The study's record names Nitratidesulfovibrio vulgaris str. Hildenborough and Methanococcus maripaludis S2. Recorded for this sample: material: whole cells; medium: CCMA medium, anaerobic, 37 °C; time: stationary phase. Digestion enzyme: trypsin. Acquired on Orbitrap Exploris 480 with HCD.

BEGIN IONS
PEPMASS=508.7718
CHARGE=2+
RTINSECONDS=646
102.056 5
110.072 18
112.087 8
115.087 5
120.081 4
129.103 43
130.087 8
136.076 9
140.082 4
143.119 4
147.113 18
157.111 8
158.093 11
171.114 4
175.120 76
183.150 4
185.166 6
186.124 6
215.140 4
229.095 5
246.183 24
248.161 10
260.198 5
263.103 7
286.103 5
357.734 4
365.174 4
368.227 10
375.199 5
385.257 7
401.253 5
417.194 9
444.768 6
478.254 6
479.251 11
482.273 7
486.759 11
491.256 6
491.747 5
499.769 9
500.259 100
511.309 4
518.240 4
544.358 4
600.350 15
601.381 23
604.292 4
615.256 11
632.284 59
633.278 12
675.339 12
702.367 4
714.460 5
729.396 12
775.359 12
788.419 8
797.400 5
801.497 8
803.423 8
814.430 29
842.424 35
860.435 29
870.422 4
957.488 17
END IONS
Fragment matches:
* 175.120 = y1+
* 385.257 = y3+
* 600.350 = y5+
* 729.396 = y6+
* 860.435 = y7+
* 417.194 = b3+
* 518.240 = b4+
* 632.284 = b5+
* 365.174 = b6++
* 842.424 = b7+
* 157.111 = y1-H2O+
* 158.093 = y1-NH3+
* 368.227 = y3-NH3+
* 482.273 = y4-NH3+
* 615.256 = b5-NH3+
* 604.292 = a5+
* 814.430 = a7+
* 499.769 = p-H2O++
* 500.259 = p-NH3++
* 102.056 = immonium E
* 112.087 = immonium R-NH3
Rank 1: RMETNPLR (99%)
Cleavages seen: 7 of 7
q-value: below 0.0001
Protein: Histidine--tRNA ligase (hisS, P62379)
Organism: Nitratidesulfovibrio vulgaris
Neutral mass: 1015.529 Da
Residues the ladder does not order: none